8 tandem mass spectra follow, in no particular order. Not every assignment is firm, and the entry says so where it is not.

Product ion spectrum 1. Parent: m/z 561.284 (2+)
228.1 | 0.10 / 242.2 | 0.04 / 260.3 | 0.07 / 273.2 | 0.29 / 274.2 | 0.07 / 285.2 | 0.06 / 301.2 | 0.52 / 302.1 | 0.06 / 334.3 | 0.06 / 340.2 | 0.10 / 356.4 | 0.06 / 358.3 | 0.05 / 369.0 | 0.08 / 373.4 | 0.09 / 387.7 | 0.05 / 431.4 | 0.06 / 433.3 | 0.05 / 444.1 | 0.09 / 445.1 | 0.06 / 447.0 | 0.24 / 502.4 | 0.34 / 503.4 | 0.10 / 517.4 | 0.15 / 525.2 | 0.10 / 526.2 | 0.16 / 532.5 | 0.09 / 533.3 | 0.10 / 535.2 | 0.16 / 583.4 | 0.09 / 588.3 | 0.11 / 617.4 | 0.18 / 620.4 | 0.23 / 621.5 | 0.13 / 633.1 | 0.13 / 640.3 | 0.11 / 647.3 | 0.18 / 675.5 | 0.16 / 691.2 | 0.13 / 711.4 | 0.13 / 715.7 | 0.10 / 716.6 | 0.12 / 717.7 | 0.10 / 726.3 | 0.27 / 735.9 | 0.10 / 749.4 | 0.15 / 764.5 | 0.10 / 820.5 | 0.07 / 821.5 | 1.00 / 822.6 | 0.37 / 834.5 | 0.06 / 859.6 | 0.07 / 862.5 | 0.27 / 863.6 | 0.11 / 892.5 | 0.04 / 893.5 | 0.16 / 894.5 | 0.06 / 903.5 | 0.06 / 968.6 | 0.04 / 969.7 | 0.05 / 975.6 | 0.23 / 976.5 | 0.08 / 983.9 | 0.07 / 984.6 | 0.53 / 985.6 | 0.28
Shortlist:
- HYGFN(deam)EILK (99%)
Elemental formula: C53H76N12O15 | Calculated monoisotopic mass: 1120.5553 Da | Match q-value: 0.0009 | Protein match: TBC1 domain family member 15 (TBC1D15, Q8TC07) | Protein positions: 581-589 | Organism: Homo sapiens | Precursor neutral mass: 1120.553 Da
Identified fragments: 821.5 -> y7 | 984.6 -> y8 | 301.2 -> b2 | 822.6 -> y7 13C | 502.4 -> y4 | 273.2 -> a2 | 985.6 -> y8 13C | 862.5 -> b7 | 975.6 -> b8 | 620.4 -> b5 | 617.4 -> y5 | 749.4 -> b6 | 863.6 -> b7 13C | 340.2 -> b3-H2O | 503.4 -> y4 13C | 764.5 -> y6 | 373.4 -> y3 | 976.5 -> b8 13C | 260.3 -> y2 | 834.5 -> a7 | 356.4 -> y3-NH3 | 358.3 -> b3 | 242.2 -> y2-H2O

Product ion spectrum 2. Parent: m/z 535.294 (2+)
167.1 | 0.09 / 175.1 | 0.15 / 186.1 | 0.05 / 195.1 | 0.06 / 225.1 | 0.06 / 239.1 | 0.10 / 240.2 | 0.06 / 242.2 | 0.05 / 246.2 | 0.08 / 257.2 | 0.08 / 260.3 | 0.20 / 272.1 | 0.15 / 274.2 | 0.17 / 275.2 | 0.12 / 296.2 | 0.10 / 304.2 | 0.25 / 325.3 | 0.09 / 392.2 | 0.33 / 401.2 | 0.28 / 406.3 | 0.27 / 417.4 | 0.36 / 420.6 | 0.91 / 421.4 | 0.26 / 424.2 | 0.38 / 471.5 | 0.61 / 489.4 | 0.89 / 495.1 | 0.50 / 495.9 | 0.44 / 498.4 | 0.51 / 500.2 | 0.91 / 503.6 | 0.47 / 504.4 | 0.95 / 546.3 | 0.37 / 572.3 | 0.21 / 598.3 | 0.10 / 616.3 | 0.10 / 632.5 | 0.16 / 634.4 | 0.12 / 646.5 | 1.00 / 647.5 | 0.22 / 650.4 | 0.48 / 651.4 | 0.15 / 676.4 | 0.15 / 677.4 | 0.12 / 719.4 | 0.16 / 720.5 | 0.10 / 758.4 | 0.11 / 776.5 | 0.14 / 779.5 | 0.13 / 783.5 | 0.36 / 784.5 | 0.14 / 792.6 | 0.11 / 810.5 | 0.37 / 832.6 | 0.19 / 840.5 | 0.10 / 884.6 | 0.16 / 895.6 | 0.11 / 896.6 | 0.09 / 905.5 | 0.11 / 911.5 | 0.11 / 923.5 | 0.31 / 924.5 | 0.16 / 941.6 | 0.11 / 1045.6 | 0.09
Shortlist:
- (cam)-AGTHILC(cam)IK (85%)
Elemental formula: C46H80N14O13S | Calculated monoisotopic mass: 1068.5750 Da | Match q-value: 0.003 | Protein match: Pyruvate carboxylase, mitochondrial (PC, P11498) | Protein positions: 733-741 | Organism: Homo sapiens | Precursor neutral mass: 1068.573 Da
Identified fragments: 646.5 -> y5 | 471.5 -> y8++ | 650.4 -> b6 | 424.2 -> b4 | 810.5 -> b7 | 783.5 -> y6 | 392.2 -> y6++ | 923.5 -> b8 | 406.3 -> b4-H2O | 647.5 -> y5 13C | 260.3 -> y2 | 632.5 -> b6-H2O | 884.6 -> y7 | 651.4 -> b6 13C | 784.5 -> y6 13C | 941.6 -> y8 | 905.5 -> b8-H2O | 895.6 -> a8 | 186.1 -> b2 | 242.2 -> y2-H2O

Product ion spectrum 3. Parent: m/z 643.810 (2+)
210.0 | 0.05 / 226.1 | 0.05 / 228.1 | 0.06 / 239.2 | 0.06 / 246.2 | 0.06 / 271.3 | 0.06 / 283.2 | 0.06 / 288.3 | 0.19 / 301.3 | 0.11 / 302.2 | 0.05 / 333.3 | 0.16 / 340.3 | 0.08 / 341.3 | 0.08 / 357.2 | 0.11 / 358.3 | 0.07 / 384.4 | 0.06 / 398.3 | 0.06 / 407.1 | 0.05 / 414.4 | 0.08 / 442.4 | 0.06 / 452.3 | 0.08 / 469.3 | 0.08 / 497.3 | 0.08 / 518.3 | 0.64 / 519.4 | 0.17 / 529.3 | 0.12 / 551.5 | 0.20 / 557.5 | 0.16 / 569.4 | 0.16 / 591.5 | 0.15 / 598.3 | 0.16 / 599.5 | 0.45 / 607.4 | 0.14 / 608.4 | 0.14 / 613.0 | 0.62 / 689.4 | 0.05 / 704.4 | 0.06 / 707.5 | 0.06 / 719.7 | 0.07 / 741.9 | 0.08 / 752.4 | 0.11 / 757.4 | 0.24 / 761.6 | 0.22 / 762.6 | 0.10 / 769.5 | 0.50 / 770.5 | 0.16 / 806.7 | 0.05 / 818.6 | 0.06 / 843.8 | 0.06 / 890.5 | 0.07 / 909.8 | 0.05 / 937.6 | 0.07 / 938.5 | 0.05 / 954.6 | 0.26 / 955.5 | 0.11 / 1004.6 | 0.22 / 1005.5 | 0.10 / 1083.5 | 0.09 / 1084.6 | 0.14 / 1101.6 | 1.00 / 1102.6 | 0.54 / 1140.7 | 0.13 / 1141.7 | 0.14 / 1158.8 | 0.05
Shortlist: unassigned
Precursor neutral mass: 1285.605 Da

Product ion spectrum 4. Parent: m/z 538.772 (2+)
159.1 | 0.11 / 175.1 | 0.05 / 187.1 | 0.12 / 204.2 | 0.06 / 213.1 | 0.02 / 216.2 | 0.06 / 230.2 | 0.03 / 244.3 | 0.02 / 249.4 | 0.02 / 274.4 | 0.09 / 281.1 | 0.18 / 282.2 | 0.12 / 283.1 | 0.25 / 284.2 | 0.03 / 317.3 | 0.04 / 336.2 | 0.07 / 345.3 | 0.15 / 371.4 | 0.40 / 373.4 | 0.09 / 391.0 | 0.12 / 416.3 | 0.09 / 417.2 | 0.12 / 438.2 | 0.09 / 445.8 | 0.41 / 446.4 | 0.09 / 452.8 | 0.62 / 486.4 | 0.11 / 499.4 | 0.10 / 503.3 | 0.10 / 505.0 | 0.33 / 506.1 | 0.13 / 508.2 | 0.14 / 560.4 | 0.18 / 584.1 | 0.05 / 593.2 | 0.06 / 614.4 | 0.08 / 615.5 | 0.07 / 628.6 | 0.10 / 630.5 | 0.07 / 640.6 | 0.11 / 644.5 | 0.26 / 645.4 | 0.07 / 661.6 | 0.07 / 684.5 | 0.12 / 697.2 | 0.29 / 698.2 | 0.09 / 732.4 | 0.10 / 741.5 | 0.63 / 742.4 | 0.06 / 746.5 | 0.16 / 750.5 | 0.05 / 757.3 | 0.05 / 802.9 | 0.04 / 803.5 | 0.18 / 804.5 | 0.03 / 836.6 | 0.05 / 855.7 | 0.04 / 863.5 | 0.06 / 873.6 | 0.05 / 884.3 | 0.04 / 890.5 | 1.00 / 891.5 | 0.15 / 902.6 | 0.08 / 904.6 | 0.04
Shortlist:
- GDYPLE(cam)AVR (70%)
Precursor neutral mass: 1075.529 Da
Identified fragments: 741.5 -> y6 | 452.8 -> y7++ | 371.4 -> y6++ | 644.5 -> y5 | 803.5 -> b7 | 345.3 -> y3 | 732.4 -> b6 | 274.4 -> y2 | 902.6 -> b8 | 336.2 -> b3 | 645.4 -> y5 13C | 742.4 -> y6 13C | 175.1 -> y1 | 884.3 -> b8-H2O | 904.6 -> y7 | 804.5 -> b7 13C

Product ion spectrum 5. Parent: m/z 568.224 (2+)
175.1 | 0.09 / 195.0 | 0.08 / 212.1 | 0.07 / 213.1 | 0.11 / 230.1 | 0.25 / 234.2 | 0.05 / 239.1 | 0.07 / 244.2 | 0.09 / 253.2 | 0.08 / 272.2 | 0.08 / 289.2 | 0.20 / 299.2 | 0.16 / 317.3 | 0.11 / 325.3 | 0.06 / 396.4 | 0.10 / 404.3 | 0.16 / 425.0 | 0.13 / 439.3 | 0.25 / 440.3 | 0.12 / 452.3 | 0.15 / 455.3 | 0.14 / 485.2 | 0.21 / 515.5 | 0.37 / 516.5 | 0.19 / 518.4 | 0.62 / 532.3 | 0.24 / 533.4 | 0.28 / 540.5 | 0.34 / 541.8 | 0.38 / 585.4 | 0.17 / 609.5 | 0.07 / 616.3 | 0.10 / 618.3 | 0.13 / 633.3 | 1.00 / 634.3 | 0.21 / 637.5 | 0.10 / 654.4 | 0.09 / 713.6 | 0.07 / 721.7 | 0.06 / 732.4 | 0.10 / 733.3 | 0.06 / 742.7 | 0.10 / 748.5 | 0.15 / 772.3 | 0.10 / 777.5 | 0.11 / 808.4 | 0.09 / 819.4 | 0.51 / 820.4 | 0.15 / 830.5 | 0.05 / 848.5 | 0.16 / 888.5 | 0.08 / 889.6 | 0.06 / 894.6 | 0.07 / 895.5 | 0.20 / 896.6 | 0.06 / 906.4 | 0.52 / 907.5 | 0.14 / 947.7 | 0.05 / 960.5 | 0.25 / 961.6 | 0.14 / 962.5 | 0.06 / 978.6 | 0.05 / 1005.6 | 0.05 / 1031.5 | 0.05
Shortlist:
- NDSWDNN(deam)NR (80%)
- NDSWDN(deam)NNR (10%)
- NDSWDNNN(deam)R (10%)
Protein match: Trinucleotide repeat-containing gene 6B protein (TNRC6B, Q9UPQ9) | Protein positions: 470-478 | Organism: Homo sapiens | Precursor neutral mass: 1134.433 Da
Identified fragments (top candidate): 633.3 -> y5 | 518.4 -> y4 | 906.4 -> y7 | 819.4 -> y6 | 230.1 -> b2 | 634.3 -> y5 13C | 485.2 -> b4-H2O | 289.2 -> y2 or a3 | 404.3 -> y3 | 299.2 -> b3-H2O | 820.4 -> y6 13C | 907.5 -> y7 13C | 618.3 -> b5 | 317.3 -> b3 or y5++ | 213.1 -> b2-NH3 | 616.3 -> y5-NH3 | 732.4 -> b6 | 175.1 -> y1 | 272.2 -> y2-NH3 | 212.1 -> b2-H2O

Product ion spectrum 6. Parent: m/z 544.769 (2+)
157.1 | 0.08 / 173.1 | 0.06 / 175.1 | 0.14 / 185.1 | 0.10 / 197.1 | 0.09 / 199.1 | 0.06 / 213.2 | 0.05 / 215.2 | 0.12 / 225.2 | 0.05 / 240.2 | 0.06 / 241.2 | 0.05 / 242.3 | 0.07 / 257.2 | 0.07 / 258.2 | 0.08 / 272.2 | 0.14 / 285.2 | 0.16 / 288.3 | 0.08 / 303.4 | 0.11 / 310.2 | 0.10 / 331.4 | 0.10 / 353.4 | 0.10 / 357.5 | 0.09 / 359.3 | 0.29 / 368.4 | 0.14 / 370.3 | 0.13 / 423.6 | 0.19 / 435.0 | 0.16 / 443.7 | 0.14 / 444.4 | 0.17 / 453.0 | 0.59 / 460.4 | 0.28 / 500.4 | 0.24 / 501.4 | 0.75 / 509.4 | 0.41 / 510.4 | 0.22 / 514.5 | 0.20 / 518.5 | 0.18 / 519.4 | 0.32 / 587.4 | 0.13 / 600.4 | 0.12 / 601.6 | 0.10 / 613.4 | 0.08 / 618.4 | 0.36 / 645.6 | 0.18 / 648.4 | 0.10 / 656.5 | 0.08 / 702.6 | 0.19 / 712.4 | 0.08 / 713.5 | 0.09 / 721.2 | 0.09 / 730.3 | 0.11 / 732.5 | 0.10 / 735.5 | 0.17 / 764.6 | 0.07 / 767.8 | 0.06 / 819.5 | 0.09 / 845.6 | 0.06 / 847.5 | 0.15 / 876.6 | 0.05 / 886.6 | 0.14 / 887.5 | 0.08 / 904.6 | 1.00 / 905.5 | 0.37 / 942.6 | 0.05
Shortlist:
- AIGN(deam)NSATSPR (90%)
- AIGNN(deam)SATSPR (10%)
Elemental formula: C43H73N15O18 | Calculated monoisotopic mass: 1087.5258 Da | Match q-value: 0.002 | Protein match: TGF-beta-activated kinase 1 and MAP3K7-binding protein 2 (TAB2, Q9NYJ8) | Protein positions: 442-452 | Organism: Homo sapiens | Precursor neutral mass: 1087.523 Da
Identified fragments (top candidate): 904.6 -> y9 | 453.0 -> y9++ | 509.4 -> y10++ | 905.5 -> y9 13C | 618.4 -> y6 | 359.3 -> y3 | 460.4 -> y4 | 847.5 -> y8 | 886.6 -> a10 or y9-H2O | 272.2 -> y2 | 175.1 -> y1 | 600.4 -> y6-H2O | 732.5 -> y7 | 185.1 -> b2 | 713.5 -> b8-NH3 | 157.1 -> a2 or y1-H2O | 712.4 -> b8-H2O | 257.2 -> y5-H2O++ | 242.3 -> b3

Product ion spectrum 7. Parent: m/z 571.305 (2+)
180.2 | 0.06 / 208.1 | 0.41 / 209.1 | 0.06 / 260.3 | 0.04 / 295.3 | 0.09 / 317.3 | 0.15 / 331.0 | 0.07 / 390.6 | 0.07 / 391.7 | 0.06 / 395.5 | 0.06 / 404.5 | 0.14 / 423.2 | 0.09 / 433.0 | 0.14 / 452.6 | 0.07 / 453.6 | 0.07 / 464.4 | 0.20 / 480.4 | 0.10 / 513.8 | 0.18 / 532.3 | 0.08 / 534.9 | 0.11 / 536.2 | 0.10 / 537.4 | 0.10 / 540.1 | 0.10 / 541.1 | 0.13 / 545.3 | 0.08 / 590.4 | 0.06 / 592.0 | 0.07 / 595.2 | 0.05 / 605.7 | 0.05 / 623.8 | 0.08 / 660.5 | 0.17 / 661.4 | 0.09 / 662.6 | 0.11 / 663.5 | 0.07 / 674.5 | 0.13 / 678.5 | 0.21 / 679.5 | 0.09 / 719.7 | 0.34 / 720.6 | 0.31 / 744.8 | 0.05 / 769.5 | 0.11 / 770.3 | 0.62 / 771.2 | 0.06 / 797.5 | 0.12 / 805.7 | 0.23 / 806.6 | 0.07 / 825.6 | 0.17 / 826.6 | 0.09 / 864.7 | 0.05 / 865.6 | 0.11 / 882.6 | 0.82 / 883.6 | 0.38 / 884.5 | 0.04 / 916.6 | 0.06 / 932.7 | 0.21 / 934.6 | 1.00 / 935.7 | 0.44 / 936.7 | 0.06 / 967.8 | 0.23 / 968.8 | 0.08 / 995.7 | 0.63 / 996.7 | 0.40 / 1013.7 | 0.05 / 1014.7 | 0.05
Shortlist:
- QPS(-h2o)QGPTFGIK (80%)
Precursor neutral mass: 1140.595 Da
Identified fragments: 882.6 -> b9 | 995.7 -> b10 | 996.7 -> b10 13C | 883.6 -> b9 13C | 719.7 -> y7 | 678.5 -> b7 | 464.4 -> y4 | 660.5 -> b7-H2O | 825.6 -> b8 | 317.3 -> y3 | 797.5 -> a8 | 662.6 -> y6 | 865.6 -> b9-NH3 | 480.4 -> b5 | 826.6 -> b8 13C | 423.2 -> b4 | 679.5 -> b7 13C | 295.3 -> b3 | 916.6 -> y9 | 395.5 -> a4 | 864.7 -> b9-H2O | 1013.7 -> y10 | 260.3 -> y2

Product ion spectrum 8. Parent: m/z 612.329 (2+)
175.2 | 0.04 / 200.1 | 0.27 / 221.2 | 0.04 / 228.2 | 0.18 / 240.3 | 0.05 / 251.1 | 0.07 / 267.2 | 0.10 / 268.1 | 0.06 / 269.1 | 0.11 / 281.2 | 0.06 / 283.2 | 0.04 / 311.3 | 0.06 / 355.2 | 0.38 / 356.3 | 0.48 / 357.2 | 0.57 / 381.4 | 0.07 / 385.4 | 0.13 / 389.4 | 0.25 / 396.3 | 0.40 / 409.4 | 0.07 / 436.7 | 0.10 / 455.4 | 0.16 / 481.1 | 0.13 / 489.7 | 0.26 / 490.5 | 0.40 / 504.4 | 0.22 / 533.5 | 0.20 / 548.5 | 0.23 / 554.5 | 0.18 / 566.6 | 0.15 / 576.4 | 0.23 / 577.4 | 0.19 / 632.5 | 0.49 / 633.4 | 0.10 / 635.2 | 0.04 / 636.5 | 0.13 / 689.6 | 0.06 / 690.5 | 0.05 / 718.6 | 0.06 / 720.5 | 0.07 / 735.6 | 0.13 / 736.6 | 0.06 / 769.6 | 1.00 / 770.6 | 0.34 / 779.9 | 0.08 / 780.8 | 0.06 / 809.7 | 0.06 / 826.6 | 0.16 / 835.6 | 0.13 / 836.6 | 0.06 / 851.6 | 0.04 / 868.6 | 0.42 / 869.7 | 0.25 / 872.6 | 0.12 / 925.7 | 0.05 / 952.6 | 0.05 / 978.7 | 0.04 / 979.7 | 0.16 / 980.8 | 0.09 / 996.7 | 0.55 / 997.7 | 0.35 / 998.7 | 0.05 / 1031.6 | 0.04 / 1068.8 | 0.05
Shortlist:
- (cam)-AVQVHQDTLR (70%)
Precursor neutral mass: 1222.643 Da
Identified fragments: 769.6 -> y6 | 996.7 -> y8 | 632.5 -> y5 | 356.3 -> b3 | 868.6 -> y7 | 997.7 -> y8 13C | 770.6 -> y6 13C | 200.1 -> a2 | 389.4 -> y3 | 869.7 -> y7 13C | 548.5 -> y9++ | 504.4 -> y4 | 228.2 -> b2 | 979.7 -> y8-NH3 | 455.4 -> b4 | 385.4 -> y6++ | 835.6 -> b7 | 633.4 -> y5 13C | 980.8 -> y8-NH3 13C | 720.5 -> b6 | 836.6 -> b7 13C | 978.7 -> y8-H2O | 851.6 -> y7-NH3 | 1031.6 -> b9-H2O | 175.2 -> y1

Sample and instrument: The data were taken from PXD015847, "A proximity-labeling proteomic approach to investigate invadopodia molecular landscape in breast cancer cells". The sample comes from Homo sapiens. Peptides were produced with trypsin as the protease. Spectrometer: LTQ Orbitrap Velos. Fragments were measured at unit resolution, so match them within 0.5 m/z.